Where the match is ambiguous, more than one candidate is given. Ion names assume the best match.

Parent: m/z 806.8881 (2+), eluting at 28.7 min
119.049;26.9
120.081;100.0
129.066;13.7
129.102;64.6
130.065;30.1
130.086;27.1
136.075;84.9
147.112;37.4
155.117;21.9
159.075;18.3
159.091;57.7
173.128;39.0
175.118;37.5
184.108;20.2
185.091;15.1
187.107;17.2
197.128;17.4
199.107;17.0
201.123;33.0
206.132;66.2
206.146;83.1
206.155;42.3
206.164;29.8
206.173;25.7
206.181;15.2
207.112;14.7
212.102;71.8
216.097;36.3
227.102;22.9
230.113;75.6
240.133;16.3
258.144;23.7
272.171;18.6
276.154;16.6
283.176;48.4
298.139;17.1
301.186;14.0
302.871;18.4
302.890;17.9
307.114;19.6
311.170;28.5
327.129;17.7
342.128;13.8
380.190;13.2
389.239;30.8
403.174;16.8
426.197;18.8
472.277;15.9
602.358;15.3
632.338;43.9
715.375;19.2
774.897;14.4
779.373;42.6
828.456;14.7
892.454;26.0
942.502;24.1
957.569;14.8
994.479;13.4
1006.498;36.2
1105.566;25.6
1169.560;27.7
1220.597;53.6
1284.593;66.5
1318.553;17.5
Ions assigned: y1 147.112, y2 276.154, y3 389.239, y5 632.338, y6 779.373, y7 892.454, y8 1006.498, y9 1169.560, y10 1284.593, b2 129.066, b3 230.113, y1-H2O 129.102, y1-NH3 130.086, y2-H2O 258.144, y6-CH4SO 715.375, y7-CH4SO 828.456, y8-CH4SO 942.502, y9-CH4SO 1105.566, y10-CH4SO 1220.597, b3-H2O 212.102, b4-H2O 311.170, b5-H2O 426.197, imm Y 136.075, imm W 159.091
Putative IDs:
- AGTVDYNIM[+15.9949]GWLEK (0.99)
Modified residues: oxidation on M9; Calculated mass: 1611.7603 Da; Precursor mass error: +0.8 ppm; Matched intensity: 47%; Backbone bonds with an ion: 11 of 13; Neutral mass: 1611.762 Da

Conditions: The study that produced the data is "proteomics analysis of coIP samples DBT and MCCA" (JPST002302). The sample material stems from Mus musculus. Sample conditions: treatment: anti-MCCA antibody pull-down. Protease: trypsin. Instrument used: Q Exactive. Fragmentation used: HCD.